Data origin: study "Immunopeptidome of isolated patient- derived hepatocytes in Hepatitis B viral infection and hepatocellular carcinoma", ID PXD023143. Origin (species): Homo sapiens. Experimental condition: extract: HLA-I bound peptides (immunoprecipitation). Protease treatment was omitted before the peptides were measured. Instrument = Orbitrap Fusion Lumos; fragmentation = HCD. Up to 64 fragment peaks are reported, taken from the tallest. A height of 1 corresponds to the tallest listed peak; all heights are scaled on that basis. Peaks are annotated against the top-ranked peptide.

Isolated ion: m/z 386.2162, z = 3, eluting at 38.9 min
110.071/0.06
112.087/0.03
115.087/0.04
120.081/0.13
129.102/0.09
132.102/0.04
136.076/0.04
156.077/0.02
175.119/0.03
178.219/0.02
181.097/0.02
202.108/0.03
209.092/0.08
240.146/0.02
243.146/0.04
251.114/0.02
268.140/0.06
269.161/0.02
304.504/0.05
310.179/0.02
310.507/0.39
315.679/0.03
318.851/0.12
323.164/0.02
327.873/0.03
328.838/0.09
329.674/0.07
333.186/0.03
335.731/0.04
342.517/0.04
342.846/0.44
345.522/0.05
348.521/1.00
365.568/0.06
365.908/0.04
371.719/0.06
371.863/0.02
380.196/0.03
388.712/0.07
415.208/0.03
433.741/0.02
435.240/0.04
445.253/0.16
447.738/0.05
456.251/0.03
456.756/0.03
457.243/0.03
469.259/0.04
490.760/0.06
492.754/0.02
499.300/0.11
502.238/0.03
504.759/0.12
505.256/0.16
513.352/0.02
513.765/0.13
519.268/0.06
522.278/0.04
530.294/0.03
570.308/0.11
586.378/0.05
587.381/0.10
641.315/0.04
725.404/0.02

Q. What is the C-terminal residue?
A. It is leucine or isoleucine (L/I).

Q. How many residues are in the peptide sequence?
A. 9 residues.

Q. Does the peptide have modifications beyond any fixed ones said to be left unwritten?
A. Modified: yes (cyclisation to pyroglutamate on the N-terminus).

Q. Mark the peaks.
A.
y1 +L: 132.102
y4 +PRN: 499.300
y6^2 +SR: 371.719
y7^2 +F: 445.253
b2 +[Gln->pyro-Glu]-QR: 268.140
b3 +F: 415.208
b4 +S: 502.238
b5^2 +R: 329.674
b7^2 +PR: 456.251
y6-17: 725.404
b2-17: 251.114
b5-17: 641.315
b7-17^2: 447.738
b8-17^2: 504.759
a2: 240.146
imm R-17: 112.087
imm F: 120.081
b7^2 isotope: 456.756

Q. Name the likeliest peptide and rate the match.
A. {"[Gln->pyro-Glu]-QRFSRPRNL": "confident, 99%"}

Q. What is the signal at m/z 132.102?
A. The ion observed at m/z 132.102 is y1. It represents the last residue (L), charge 1+.

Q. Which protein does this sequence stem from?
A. Prenylated Rab acceptor protein 1 (RABAC1, Q9UI14), residues 52 to 60.

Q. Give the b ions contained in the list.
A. b2, b3, b4, b5 and b7.